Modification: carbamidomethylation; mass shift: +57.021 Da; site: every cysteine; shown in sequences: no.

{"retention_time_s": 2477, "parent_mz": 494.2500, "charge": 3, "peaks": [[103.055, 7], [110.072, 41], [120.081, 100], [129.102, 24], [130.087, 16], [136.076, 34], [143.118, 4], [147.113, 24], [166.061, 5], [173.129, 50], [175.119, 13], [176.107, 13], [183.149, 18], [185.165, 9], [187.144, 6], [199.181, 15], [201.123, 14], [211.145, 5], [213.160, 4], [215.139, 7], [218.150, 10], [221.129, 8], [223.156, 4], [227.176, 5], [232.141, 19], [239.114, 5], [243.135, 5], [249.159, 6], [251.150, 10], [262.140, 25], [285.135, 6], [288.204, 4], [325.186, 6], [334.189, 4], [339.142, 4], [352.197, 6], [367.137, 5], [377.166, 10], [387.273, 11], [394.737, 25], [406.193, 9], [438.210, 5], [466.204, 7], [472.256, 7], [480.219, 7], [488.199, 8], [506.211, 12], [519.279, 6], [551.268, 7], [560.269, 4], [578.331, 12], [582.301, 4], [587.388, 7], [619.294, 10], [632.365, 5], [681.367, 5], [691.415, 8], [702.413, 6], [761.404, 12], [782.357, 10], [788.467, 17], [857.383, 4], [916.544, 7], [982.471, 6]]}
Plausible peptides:
1. FTLHTVYIEDDK (confidence 0.99)
Formula: C68H101N15O22 | Precursor error: +2.4 ppm | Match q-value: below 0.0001 | Observed mass: 1479.728 Da
Ions assigned: {"y1": 147.113, "y2": 262.140, "y3": 377.166, "y4": 506.211, "y5": 619.294, "y6": 782.357, "y8": 982.471, "y9^2": 560.269, "y1-H2O": 129.102, "y1-NH3": 130.087, "y4-H2O": 488.199, "y9-H2O^2": 551.268, "b5-H2O": 582.301, "b6-H2O": 681.367, "a2": 221.129, "int TV-CO": 173.129, "int TL-CO": 187.144, "int TV": 201.123, "int TL": 215.139, "int LH-CO": 223.156, "int HT": 239.114, "int IE": 243.135, "int LH": 251.150, "int TLH-H2O": 334.189, "int TLH": 352.197, "Imm-H": 110.072, "Imm-F": 120.081, "Imm-Y": 136.076}

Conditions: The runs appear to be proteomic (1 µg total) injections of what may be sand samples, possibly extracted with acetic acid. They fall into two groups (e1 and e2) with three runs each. Cleavage enzyme: trypsin. For these spectra the fragmentation method was HCD.